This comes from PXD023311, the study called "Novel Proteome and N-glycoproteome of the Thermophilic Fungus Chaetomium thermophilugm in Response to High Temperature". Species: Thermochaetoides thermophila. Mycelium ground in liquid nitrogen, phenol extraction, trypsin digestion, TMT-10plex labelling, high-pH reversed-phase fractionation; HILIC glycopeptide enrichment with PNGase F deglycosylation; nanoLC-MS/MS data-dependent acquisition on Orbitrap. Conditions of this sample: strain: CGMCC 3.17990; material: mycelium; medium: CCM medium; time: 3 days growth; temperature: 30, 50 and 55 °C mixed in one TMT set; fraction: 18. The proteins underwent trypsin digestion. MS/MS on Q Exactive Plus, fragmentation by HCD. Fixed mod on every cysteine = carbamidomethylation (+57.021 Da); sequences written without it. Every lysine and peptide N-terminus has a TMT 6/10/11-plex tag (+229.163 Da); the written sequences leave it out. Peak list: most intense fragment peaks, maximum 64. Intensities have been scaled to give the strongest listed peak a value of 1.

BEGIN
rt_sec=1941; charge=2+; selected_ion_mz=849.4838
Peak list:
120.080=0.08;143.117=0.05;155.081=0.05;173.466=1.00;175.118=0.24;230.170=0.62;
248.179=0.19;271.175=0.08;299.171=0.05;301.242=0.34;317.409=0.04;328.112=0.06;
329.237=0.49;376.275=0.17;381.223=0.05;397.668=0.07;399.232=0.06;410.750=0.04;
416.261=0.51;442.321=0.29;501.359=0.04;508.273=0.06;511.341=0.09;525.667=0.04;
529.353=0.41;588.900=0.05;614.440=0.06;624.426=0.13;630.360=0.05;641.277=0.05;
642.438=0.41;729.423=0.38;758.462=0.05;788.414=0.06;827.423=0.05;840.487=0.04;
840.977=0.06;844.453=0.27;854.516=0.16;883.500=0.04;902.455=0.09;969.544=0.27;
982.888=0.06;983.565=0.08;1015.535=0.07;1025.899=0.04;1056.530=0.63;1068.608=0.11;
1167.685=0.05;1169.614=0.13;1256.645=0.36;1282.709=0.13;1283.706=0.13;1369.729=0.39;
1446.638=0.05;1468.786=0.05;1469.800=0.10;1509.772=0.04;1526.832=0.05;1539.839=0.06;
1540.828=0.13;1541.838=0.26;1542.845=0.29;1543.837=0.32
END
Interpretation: VLSLPDDVVDQLR
Posterior probability: 99%
Also possible: -
Formula: C72[13C]4H129N18[15N]O24
Error: -1.9 ppm
Intensity explained: 65%
Cleavages seen: 10 of 12
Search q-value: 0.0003
Organism: Chaetomium thermophilum
Fragment annotation:
y1: 175.118
whole tag: 230.170
y2-17: 271.175
a1: 301.242
int PDD: 328.112
b1: 329.237
y3-17: 399.232
y3: 416.261
b2: 442.321
a3: 501.359
b3-18: 511.341
b3: 529.353
a4: 614.440
b4-18: 624.426
y5: 630.360
int PDDVVD: 641.277
b4: 642.438
y6: 729.423
y7-17: 827.423
precursor-17^2: 840.977
y7: 844.453
b6: 854.516
b7: 969.544
y9: 1056.530
b8: 1068.608
b9: 1167.685
y10: 1169.614
y11: 1256.645
b10: 1282.709
b10 iso1: 1283.706
y12: 1369.729